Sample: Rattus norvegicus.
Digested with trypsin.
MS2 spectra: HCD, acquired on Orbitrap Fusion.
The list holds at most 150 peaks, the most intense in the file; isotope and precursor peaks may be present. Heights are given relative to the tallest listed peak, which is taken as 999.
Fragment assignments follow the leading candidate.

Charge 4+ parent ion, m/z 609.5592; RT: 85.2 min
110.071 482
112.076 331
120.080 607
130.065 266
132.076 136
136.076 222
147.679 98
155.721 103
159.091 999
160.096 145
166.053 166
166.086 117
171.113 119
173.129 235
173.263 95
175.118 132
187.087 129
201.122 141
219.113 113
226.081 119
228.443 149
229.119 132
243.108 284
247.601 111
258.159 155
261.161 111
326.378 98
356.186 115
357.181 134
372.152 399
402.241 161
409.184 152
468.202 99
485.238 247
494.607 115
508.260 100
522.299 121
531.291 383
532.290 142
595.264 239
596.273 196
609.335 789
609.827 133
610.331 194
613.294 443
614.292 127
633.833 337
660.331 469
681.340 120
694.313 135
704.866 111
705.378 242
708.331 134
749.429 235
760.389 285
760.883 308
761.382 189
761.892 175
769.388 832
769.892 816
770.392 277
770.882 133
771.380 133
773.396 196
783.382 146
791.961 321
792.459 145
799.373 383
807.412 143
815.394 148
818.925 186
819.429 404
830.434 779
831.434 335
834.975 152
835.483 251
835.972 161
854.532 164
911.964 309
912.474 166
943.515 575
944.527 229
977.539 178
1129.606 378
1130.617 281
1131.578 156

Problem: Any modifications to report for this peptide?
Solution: Modifications to report: none.

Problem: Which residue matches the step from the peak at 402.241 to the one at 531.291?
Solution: The gap comes to 129.050. The residue that fits is glutamate (E), residue mass 129.043.

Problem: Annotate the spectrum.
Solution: 175.118 = y1 | 402.241 = y3 | 531.291 = y4 | 660.331 = y5 | 830.434 = y7 | 943.515 = y8 | 1129.606 = y9 | 633.833 = y10²⁺ | 704.866 = y12²⁺ | 769.388 = y13²⁺ | 818.925 = y14²⁺ | 911.964 = y15²⁺ | 243.108 = b2 | 372.152 = b3 | 485.238 = b4 | 613.294 = b5 | 799.373 = b6 | 760.389 = y13-H2O²⁺ | 760.883 = y13-NH3²⁺ | 226.081 = b2-NH3 | 468.202 = b4-NH3 | 771.380 = a6 | 171.113 = internal IG | 201.122 = internal VE-CO | 229.119 = internal VE | 409.184 = internal EAAH | 110.071 = imm. H | 159.091 = imm. W | 160.096 = imm. W isotope | 532.290 = y4 isotope | 614.292 = b5 isotope | 761.382 = y13-NH3²⁺ isotope | 769.892 = y13²⁺ isotope | 770.392 = y13²⁺ 2nd isotope | 831.434 = y7 isotope | 1130.617 = y9 isotope

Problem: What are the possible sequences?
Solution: {"NQELQWVEAAHWIGLEENLR": "near certain, 99%"}